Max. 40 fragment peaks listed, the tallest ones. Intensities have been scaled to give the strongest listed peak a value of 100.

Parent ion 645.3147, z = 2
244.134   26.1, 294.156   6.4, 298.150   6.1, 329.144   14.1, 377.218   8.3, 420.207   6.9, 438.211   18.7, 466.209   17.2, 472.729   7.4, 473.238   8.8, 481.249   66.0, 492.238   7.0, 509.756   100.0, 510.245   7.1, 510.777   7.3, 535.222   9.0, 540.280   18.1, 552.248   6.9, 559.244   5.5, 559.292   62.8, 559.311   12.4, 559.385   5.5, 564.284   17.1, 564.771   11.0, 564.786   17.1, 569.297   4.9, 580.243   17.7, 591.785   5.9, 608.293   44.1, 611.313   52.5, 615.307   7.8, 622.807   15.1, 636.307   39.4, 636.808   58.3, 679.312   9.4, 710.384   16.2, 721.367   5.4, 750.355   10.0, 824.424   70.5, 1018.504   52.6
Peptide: (+57.02)-DVGHNVAYTTR
Match probability: 0.85
Next best: D(+57.02)VGHNVAYTTR, probability 0.05
Theoretical neutral mass: 1288.6160 Da | Intensity explained: 73% | Bond coverage: 8 of 10
Peak assignments (best match): 294.156: VGH internal, 329.144: b3, 377.218: y3, 438.211: a4, 466.209: b4, 472.729: y8-NH3 2+, 481.249: y8 2+, 509.756: y9 2+, 540.280: y4, 559.292: y10 2+, 580.243: b5, 611.313: y5, 636.307: p-H2O 2+, 636.808: p-NH3 2+, 679.312: b6, 710.384: y6, 750.355: b7, 824.424: y7, 1018.504: y9

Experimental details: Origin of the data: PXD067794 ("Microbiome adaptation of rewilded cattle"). Source organism: Bos taurus. Sample details: material: feces; setting: rewilded free-ranging herd, forest and coastal foraging; extract: microbial cell protein, in-gel tryptic digest. Digested with trypsin. What were the spectra measured on? timsTOF Pro.